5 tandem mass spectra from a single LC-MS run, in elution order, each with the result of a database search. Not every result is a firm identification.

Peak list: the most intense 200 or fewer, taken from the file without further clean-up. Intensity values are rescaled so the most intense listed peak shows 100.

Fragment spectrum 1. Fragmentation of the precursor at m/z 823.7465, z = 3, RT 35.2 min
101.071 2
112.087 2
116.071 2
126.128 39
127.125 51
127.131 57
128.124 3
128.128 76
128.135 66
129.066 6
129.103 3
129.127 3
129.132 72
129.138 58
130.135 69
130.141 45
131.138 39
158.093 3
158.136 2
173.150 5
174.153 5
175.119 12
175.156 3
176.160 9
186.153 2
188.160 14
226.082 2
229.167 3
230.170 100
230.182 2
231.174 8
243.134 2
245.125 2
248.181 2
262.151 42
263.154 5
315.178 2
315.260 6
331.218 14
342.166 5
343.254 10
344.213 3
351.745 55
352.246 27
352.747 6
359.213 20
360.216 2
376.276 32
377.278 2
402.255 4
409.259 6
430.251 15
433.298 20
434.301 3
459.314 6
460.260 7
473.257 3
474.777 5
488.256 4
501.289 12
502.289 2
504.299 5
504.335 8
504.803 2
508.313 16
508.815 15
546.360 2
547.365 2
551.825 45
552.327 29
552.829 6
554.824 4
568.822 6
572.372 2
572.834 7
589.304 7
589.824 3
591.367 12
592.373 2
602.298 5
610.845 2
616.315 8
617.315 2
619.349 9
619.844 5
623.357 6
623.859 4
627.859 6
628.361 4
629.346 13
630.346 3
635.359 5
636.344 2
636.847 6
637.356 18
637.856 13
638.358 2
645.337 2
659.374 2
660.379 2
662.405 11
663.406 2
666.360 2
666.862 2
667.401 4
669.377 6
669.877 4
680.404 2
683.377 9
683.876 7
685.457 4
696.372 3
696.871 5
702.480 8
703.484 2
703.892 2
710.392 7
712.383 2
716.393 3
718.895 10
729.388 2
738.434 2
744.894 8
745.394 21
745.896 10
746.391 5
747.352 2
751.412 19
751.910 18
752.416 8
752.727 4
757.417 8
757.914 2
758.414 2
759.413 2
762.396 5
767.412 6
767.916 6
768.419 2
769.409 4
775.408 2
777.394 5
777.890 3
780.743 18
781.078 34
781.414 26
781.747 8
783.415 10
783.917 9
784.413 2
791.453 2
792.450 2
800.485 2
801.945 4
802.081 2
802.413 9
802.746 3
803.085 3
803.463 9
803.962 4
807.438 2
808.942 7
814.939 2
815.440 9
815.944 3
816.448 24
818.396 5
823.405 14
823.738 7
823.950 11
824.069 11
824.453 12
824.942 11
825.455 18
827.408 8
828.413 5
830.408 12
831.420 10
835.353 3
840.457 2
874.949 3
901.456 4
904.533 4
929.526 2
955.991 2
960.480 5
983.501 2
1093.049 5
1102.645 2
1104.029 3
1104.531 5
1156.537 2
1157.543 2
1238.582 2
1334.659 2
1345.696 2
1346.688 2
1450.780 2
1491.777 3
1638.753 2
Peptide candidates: {"(tmt)-EEQMAESK(tmt)LENESQDSR as its M+1 isotope": "70%"}
Peak labels:
* 175.119 = y1
* 262.151 = y2
* 835.353 = y7
* 359.213 = b1
* 488.256 = b2
* 616.315 = b3
* 747.352 = b4
* 818.396 = b5
* 696.372 = b8²⁺
* 1104.029 = b15²⁺
* 158.093 = y1-NH3
* 245.125 = y2-NH3
* 331.218 = a1
* 460.260 = a2
* 823.405 = parent³⁺
* 101.071 = Q immonium
* 112.087 = R-NH3 immonium
* 230.170 = tag ion
* 126.128 = tag reporter
* 127.125 = tag reporter
* 127.131 = tag reporter
* 128.124 = tag reporter
* 128.128 = tag reporter
* 128.135 = tag reporter
* 129.127 = tag reporter
* 129.132 = tag reporter
* 129.138 = tag reporter
* 130.135 = tag reporter
* 130.141 = tag reporter
* 131.138 = tag reporter
* 231.174 = tag ion isotope
* 263.154 = y2 isotope
* 360.216 = b1 isotope
* 617.315 = b3 isotope
* 696.871 = b8²⁺ isotope
* 823.738 = parent³⁺ isotope
* 824.069 = parent³⁺ 2nd isotope
* 1104.531 = b15²⁺ isotope

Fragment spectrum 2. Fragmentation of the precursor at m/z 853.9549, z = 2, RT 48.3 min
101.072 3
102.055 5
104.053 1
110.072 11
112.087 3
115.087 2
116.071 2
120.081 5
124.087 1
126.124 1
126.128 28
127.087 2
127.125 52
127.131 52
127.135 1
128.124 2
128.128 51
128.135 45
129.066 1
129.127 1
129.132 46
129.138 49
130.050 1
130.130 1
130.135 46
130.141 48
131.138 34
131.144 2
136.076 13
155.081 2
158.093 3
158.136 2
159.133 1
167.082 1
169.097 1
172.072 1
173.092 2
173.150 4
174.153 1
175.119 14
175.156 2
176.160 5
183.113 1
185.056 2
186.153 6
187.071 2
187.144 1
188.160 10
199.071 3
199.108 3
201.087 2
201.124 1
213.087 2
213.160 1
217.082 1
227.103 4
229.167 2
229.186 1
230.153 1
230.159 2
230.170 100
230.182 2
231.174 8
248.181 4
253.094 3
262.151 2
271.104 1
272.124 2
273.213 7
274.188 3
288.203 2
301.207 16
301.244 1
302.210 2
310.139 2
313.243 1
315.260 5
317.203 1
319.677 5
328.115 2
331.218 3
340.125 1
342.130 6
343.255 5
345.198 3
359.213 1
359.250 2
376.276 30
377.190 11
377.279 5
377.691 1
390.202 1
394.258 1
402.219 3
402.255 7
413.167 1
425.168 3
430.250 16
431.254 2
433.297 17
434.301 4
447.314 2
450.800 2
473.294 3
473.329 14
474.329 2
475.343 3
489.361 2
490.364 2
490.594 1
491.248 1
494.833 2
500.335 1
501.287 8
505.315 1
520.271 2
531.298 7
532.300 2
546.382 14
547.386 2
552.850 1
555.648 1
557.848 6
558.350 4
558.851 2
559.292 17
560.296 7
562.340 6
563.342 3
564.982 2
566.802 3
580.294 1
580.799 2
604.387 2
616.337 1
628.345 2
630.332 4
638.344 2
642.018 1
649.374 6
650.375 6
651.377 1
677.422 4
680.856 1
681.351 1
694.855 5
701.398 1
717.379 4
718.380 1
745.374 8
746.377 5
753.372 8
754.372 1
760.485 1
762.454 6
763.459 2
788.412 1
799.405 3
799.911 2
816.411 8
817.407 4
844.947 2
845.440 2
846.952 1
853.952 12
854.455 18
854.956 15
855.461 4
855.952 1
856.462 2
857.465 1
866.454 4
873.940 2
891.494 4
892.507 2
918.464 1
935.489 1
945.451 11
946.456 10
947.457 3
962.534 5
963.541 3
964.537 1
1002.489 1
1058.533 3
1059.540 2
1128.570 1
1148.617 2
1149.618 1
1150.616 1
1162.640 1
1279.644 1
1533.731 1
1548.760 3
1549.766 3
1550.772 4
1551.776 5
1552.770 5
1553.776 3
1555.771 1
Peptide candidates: {"(tmt)-AEEWAELSEGK(tmt)": "75%"}
Peak labels:
* 376.276 = y1
* 433.297 = y2
* 562.340 = y3
* 649.374 = y4
* 762.454 = y5
* 891.494 = y6
* 962.534 = y7
* 1148.617 = y8
* 301.207 = b1
* 430.250 = b2
* 559.292 = b3
* 745.374 = b4
* 816.411 = b5
* 945.451 = b6
* 1058.533 = b7
* 359.250 = y1-NH3
* 630.332 = y9-H2O²⁺
* 694.855 = y10-H2O²⁺
* 273.213 = a1
* 402.255 = a2
* 531.298 = a3
* 717.379 = a4
* 788.412 = a5
* 844.947 = parent-H2O²⁺
* 853.952 = parent²⁺
* 102.055 = E immonium
* 230.170 = tag ion
* 126.124 = tag reporter
* 126.128 = tag reporter
* 127.125 = tag reporter
* 127.131 = tag reporter
* 127.135 = tag reporter
* 128.124 = tag reporter
* 128.128 = tag reporter
* 128.135 = tag reporter
* 129.127 = tag reporter
* 129.132 = tag reporter
* 129.138 = tag reporter
* 130.130 = tag reporter
* 130.135 = tag reporter
* 130.141 = tag reporter
* 131.138 = tag reporter
* 131.144 = tag reporter
* 231.174 = tag ion isotope
* 302.210 = b1 isotope
* 377.279 = y1 isotope
* 431.254 = b2 isotope
* 434.301 = y2 isotope
* 532.300 = a3 isotope
* 560.296 = b3 isotope
* 563.342 = y3 isotope
* 718.380 = a4 isotope
* 746.377 = b4 isotope
* 763.459 = y5 isotope
* 817.407 = b5 isotope
* 854.455 = parent²⁺ isotope
* 854.956 = parent²⁺ 2nd isotope
* 855.461 = parent²⁺ 3rd isotope
* 946.456 = b6 isotope
* 947.457 = b6 2nd isotope
* 963.541 = y7 isotope
* 964.537 = y7 2nd isotope
* 1059.540 = b7 isotope
* 1149.618 = y8 isotope
* 1150.616 = y8 2nd isotope

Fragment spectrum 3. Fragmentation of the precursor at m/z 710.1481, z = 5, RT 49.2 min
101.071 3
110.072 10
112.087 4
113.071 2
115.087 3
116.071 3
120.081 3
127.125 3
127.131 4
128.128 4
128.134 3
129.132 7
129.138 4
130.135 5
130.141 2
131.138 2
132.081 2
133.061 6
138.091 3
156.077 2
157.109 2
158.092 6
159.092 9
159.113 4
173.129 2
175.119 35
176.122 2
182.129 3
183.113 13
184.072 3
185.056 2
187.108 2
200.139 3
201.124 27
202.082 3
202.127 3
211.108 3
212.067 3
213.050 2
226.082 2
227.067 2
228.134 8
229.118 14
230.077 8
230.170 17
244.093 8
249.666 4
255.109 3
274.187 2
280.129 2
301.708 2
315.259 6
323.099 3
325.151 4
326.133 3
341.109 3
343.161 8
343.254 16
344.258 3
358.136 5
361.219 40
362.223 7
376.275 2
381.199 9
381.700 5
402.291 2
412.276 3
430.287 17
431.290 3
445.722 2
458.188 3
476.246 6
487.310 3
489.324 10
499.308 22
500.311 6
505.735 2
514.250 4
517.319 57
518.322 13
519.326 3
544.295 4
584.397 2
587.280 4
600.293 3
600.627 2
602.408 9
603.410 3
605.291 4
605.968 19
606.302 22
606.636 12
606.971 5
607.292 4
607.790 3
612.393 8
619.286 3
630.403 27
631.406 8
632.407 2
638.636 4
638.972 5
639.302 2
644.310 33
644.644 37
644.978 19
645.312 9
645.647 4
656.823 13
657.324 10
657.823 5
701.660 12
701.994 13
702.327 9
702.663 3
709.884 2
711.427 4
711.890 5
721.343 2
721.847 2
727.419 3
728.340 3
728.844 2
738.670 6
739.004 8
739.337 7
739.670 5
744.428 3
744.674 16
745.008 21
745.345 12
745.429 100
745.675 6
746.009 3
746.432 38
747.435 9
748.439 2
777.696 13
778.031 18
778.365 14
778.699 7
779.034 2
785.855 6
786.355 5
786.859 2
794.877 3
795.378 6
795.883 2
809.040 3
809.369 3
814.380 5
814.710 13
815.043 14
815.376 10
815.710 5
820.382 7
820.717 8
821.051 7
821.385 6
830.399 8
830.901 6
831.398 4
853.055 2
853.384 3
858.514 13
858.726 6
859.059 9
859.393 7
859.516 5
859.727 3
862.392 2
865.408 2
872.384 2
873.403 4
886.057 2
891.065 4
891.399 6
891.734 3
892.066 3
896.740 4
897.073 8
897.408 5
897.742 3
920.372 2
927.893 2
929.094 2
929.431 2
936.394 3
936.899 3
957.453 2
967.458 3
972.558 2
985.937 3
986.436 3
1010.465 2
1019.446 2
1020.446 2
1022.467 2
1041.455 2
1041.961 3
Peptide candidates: {"(tmt)-LSSIDLNDQVEGDDRAFEVWHEREDSVR as its M+1 isotope": "98%"}
Matched intensity: 80%; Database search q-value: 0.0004; Organism: Mus musculus
Peak labels:
* 175.119 = y1
* 274.187 = y2
* 361.219 = y3
* 476.246 = y4
* 605.291 = y5
* 381.199 = y6²⁺
* 445.722 = y7²⁺
* 514.250 = y8²⁺
* 607.292 = y9²⁺
* 656.823 = y10²⁺
* 721.343 = y11²⁺
* 794.877 = y12²⁺
* 830.399 = y13²⁺
* 605.968 = y14³⁺
* 644.310 = y15³⁺
* 701.660 = y17³⁺
* 744.674 = y18³⁺
* 777.696 = y19³⁺
* 820.382 = y20³⁺
* 858.726 = y21³⁺
* 896.740 = y22³⁺
* 1010.465 = y25³⁺
* 343.254 = b1
* 430.287 = b2
* 517.319 = b3
* 630.403 = b4
* 745.429 = b5
* 858.514 = b6
* 972.558 = b7
* 157.109 = y1-H2O
* 158.092 = y1-NH3
* 587.280 = y5-H2O
* 873.403 = y7-NH3
* 505.735 = y8-NH3²⁺
* 957.453 = y15-NH3²⁺
* 412.276 = b2-H2O
* 499.308 = b3-H2O
* 612.393 = b4-H2O
* 727.419 = b5-H2O
* 315.259 = a1
* 402.291 = a2
* 489.324 = a3
* 602.408 = a4
* 159.113 = internal SV-CO
* 173.129 = internal SI-CO
* 183.113 = internal SI-H2O
* 187.108 = internal SV
* 200.139 = internal LN-CO
* 201.124 = internal SI
* 202.082 = internal ND-CO
* 228.134 = internal LN
* 229.118 = internal ID
* 230.077 = internal ND
* 244.093 = internal DQ
* 343.161 = internal DLN
* 358.136 = internal NDQ
* 458.188 = internal DLND
* 101.071 = Q immonium
* 110.072 = H immonium
* 112.087 = R-NH3 immonium
* 120.081 = F immonium
* 159.092 = W immonium
* 230.170 = tag ion
* 127.125 = tag reporter
* 127.131 = tag reporter
* 128.128 = tag reporter
* 128.134 = tag reporter
* 129.132 = tag reporter
* 129.138 = tag reporter
* 130.135 = tag reporter
* 130.141 = tag reporter
* 131.138 = tag reporter
* 176.122 = y1 isotope
* 202.127 = internal SI isotope
* 344.258 = b1 isotope
* 362.223 = y3 isotope
* 381.700 = y6²⁺ isotope
* 431.290 = b2 isotope
* 500.311 = b3-H2O isotope
* 518.322 = b3 isotope
* 519.326 = b3 2nd isotope
* 603.410 = a4 isotope
* 606.302 = y14³⁺ isotope
* 606.636 = y14³⁺ 2nd isotope
* 606.971 = y14³⁺ 3rd isotope
* 607.790 = y9²⁺ isotope
* 631.406 = b4 isotope
* 632.407 = b4 2nd isotope
* 644.644 = y15³⁺ isotope
* 644.978 = y15³⁺ 2nd isotope
* 645.312 = y15³⁺ 3rd isotope
* 657.324 = y10²⁺ isotope
* 657.823 = y10²⁺ 2nd isotope
* 701.994 = y17³⁺ isotope
* 702.327 = y17³⁺ 2nd isotope
* 702.663 = y17³⁺ 3rd isotope
* 721.847 = y11²⁺ isotope
* 745.008 = y18³⁺ isotope
* 745.345 = y18³⁺ 2nd isotope
* 745.675 = y18³⁺ 3rd isotope
* 746.432 = b5 isotope
* 747.435 = b5 2nd isotope
* 748.439 = b5 3rd isotope
* 778.031 = y19³⁺ isotope
* 778.365 = y19³⁺ 2nd isotope
* 778.699 = y19³⁺ 3rd isotope
* 795.378 = y12²⁺ isotope
* 795.883 = y12²⁺ 2nd isotope
* 820.717 = y20³⁺ isotope
* 821.051 = y20³⁺ 2nd isotope
* 821.385 = y20³⁺ 3rd isotope
* 830.901 = y13²⁺ isotope
* 831.398 = y13²⁺ 2nd isotope
* 859.059 = y21³⁺ isotope
* 859.393 = y21³⁺ 2nd isotope
* 859.727 = y21³⁺ 3rd isotope
* 897.073 = y22³⁺ isotope
* 897.408 = y22³⁺ 2nd isotope
* 897.742 = y22³⁺ 3rd isotope

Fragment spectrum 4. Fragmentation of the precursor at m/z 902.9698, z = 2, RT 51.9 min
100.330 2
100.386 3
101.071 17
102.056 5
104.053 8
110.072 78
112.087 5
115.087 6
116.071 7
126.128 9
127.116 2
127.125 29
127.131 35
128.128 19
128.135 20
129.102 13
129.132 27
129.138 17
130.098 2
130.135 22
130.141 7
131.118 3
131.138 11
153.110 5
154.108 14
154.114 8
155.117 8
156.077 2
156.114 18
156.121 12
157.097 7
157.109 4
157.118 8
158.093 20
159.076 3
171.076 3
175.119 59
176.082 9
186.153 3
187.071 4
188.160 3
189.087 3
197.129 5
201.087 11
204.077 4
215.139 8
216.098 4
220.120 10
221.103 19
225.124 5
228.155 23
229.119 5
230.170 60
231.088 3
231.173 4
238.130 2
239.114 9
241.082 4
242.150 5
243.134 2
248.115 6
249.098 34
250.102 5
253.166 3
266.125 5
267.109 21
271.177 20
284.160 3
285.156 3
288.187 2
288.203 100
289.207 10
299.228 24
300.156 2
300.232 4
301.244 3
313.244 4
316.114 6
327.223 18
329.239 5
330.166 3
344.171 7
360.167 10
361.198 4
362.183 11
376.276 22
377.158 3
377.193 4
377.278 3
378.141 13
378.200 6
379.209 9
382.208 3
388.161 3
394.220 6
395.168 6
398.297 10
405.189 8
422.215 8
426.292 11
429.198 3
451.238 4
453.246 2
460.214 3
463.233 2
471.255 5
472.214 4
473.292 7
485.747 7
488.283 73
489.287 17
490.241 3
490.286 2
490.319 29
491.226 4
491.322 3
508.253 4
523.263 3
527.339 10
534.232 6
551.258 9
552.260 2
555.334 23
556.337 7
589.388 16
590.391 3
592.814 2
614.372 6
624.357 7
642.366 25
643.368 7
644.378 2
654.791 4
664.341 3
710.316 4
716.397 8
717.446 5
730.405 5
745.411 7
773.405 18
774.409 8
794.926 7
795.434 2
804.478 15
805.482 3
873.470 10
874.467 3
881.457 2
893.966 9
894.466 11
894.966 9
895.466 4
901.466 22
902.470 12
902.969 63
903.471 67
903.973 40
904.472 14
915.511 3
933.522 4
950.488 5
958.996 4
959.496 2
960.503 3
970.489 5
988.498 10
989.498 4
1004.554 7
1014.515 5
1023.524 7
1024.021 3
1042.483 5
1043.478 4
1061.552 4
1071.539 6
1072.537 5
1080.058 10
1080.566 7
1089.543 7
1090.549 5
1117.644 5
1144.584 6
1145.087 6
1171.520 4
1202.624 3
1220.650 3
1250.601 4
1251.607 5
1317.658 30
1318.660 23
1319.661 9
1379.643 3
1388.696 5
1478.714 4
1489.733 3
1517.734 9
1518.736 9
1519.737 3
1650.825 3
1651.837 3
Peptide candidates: {"(tmt)-VVESM(ox)QS(-h2o)TLDAEIR": "40%", "(tmt)-VVES(-h2o)M(ox)QSTLDAEIR": "35%", "(tmt)-VVE(-h2o)SM(ox)QSTLDAEIR": "15%"}
The doubt is over which residue is modified.
Peak labels for the first candidate:
* 175.119 = y1
* 288.203 = y2
* 488.283 = y4
* 716.397 = y6
* 1014.515 = y9
* 329.239 = b1
* 988.498 = b7
* 1089.543 = b8
* 1202.624 = b9
* 1317.658 = b10
* 1388.696 = b11
* 1517.734 = b12
* 157.109 = y1-H2O
* 158.093 = y1-NH3
* 271.177 = y2-NH3
* 471.255 = y4-NH3
* 773.405 = b5-H2O
* 970.489 = b7-H2O
* 1071.539 = b8-H2O
* 301.244 = a1
* 960.503 = a7
* 1061.552 = a8
* 1489.733 = a12
* 893.966 = parent-H2O²⁺
* 902.969 = parent²⁺
* 284.160 = internal S(-h2o)TL
* 300.156 = internal LDA
* 316.114 = internal DAE
* 330.166 = internal TLD
* 429.198 = internal LDAE
* 101.071 = Q immonium
* 102.056 = E immonium
* 104.053 = M immonium
* 112.087 = R-NH3 immonium
* 230.170 = tag ion
* 126.128 = tag reporter
* 127.125 = tag reporter
* 127.131 = tag reporter
* 128.128 = tag reporter
* 128.135 = tag reporter
* 129.132 = tag reporter
* 129.138 = tag reporter
* 130.135 = tag reporter
* 130.141 = tag reporter
* 131.138 = tag reporter
* 231.173 = tag ion isotope
* 289.207 = y2 isotope
* 489.287 = y4 isotope
* 490.286 = y4 2nd isotope
* 774.409 = b5-H2O isotope
* 894.466 = parent-H2O²⁺ isotope
* 894.966 = parent-H2O²⁺ 2nd isotope
* 895.466 = parent-H2O²⁺ 3rd isotope
* 903.471 = parent²⁺ isotope
* 903.973 = parent²⁺ 2nd isotope
* 904.472 = parent²⁺ 3rd isotope
* 989.498 = b7 isotope
* 1072.537 = b8-H2O isotope
* 1090.549 = b8 isotope
* 1318.660 = b10 isotope
* 1319.661 = b10 2nd isotope
* 1518.736 = b12 isotope
* 1519.737 = b12 2nd isotope

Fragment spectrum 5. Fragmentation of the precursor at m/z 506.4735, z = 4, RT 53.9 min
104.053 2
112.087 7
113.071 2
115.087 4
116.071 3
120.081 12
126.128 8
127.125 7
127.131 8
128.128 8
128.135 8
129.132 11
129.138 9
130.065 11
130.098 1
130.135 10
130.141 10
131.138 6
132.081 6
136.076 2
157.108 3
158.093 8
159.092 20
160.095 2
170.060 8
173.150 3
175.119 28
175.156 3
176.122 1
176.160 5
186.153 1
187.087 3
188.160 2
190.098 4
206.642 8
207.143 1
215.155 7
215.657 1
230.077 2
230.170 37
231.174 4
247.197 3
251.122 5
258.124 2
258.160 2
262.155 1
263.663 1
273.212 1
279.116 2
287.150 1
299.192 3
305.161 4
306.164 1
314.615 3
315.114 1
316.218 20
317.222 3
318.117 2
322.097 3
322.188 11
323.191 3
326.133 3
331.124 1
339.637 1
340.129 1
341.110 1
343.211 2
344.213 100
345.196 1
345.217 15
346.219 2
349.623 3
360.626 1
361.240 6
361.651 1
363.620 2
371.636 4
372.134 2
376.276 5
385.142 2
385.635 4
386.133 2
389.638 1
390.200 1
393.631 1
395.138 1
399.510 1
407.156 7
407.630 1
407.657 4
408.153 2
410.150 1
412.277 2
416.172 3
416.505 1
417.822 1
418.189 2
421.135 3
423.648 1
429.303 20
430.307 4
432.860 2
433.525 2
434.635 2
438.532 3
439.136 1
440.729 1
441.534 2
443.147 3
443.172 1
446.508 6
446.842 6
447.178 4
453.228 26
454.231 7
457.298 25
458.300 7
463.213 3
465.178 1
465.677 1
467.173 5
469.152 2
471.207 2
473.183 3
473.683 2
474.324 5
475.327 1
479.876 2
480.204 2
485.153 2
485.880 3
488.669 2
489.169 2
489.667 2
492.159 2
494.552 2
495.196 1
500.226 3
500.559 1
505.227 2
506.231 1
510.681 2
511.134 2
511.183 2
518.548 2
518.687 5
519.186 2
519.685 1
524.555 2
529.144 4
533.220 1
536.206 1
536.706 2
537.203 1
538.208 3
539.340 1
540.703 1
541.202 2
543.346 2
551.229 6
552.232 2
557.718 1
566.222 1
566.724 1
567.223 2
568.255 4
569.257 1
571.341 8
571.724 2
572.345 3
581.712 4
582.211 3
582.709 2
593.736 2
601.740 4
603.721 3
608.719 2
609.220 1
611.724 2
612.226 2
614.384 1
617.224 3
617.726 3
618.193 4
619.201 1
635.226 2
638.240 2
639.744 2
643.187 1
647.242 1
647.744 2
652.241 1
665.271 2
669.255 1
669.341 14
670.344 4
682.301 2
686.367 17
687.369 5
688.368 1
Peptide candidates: {"(tmt)-NINDAWVC(cam)TNDMFR plus a calcium ion in place of two protons (+37.947 Da), site not determined": "90%"}
Peak labels:
* 175.119 = y1
* 322.188 = y2
* 453.228 = y3
* 360.626 = y5²⁺
* 540.703 = y8²⁺
* 669.255 = y10²⁺
* 344.213 = b1
* 457.298 = b2
* 571.341 = b3
* 686.367 = b4
* 157.108 = y1-H2O
* 158.093 = y1-NH3
* 305.161 = y2-NH3
* 669.341 = b4-NH3
* 316.218 = a1
* 429.303 = a2
* 543.346 = a3
* 230.077 = internal ND
* 251.122 = internal MF-CO
* 258.124 = internal AW
* 279.116 = internal MF
* 104.053 = M immonium
* 112.087 = R-NH3 immonium
* 120.081 = F immonium
* 159.092 = W immonium
* 230.170 = tag ion
* 126.128 = tag reporter
* 127.125 = tag reporter
* 127.131 = tag reporter
* 128.128 = tag reporter
* 128.135 = tag reporter
* 129.132 = tag reporter
* 129.138 = tag reporter
* 130.135 = tag reporter
* 130.141 = tag reporter
* 131.138 = tag reporter
* 160.095 = W immonium isotope
* 176.122 = y1 isotope
* 231.174 = tag ion isotope
* 306.164 = y2-NH3 isotope
* 317.222 = a1 isotope
* 323.191 = y2 isotope
* 345.217 = b1 isotope
* 346.219 = b1 2nd isotope
* 430.307 = a2 isotope
* 454.231 = y3 isotope
* 458.300 = b2 isotope
* 572.345 = b3 isotope
* 670.344 = b4-NH3 isotope
* 687.369 = b4 isotope
* 688.368 = b4 2nd isotope

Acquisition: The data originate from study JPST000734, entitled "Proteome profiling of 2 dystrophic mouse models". Origin (species): Mus musculus. Sample details: strain: C57BL/6 background; material: tibialis anterior muscle; health: mixed: healthy and Duchenne muscular dystrophy models; time: 16 weeks of age; multiplexed genotypes: wild type, mdx, mdx52 (3 mice each); fraction: IEF fraction 24. Digestion enzyme: trypsin. Fragmentation by HCD; spectra measured on Q Exactive.